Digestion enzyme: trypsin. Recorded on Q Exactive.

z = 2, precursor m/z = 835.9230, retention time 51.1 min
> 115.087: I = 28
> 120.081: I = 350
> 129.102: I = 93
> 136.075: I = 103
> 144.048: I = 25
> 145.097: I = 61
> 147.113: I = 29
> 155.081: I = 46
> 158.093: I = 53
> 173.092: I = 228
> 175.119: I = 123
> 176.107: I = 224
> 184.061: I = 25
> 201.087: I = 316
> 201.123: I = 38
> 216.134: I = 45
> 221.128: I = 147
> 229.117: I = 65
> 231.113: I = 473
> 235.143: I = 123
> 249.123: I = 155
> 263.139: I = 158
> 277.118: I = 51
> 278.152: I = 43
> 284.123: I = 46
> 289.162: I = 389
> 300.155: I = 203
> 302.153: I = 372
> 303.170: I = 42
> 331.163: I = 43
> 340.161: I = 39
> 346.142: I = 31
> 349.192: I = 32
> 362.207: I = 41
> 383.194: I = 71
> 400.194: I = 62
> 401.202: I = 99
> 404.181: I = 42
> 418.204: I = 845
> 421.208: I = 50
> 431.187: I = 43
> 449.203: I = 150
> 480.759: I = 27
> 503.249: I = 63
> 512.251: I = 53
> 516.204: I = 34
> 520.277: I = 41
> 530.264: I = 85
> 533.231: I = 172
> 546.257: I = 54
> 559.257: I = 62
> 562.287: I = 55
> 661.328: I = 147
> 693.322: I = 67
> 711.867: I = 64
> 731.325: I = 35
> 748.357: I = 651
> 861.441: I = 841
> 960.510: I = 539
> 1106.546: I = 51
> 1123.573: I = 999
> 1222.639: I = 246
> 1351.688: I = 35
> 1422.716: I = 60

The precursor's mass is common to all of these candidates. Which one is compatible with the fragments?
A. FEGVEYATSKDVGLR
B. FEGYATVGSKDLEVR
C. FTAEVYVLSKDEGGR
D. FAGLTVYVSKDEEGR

C, sequence FTAEVYVLSKDEGGR. Per candidate, the matched b and y ions number 2 for A, 2 for B, 17 for C and 1 for D.

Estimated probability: 99%
Ion assignments:
y1	175.119
y3	289.162
y4	418.204
y5	533.231
y6	661.328
y7	748.357
y8	861.441
y9	960.510
y9++	480.759
y10	1123.573
y10++	562.287
y11	1222.639
y12	1351.688
y13	1422.716
y13++	711.867
b2	249.123
b4	449.203
y1-NH3	158.093
y4-H2O	400.194
y5-NH3	516.204
y7-NH3	731.325
y10-NH3	1106.546
b2-H2O	231.113
b3-H2O	302.153
b5-H2O	530.264
b6-H2O	693.322
a2	221.128
a4	421.208
internal TA-CO	145.097
internal TA-H2O	155.081
internal TA	173.092
internal AE	201.087
internal LS	201.123
internal SK	216.134
internal EV	229.117
internal VY-CO	235.143
internal VY	263.139
internal AEV	300.155
internal SKD	331.163
internal VYV	362.207
internal TAEV	401.202
F immonium	120.081
Y immonium	136.075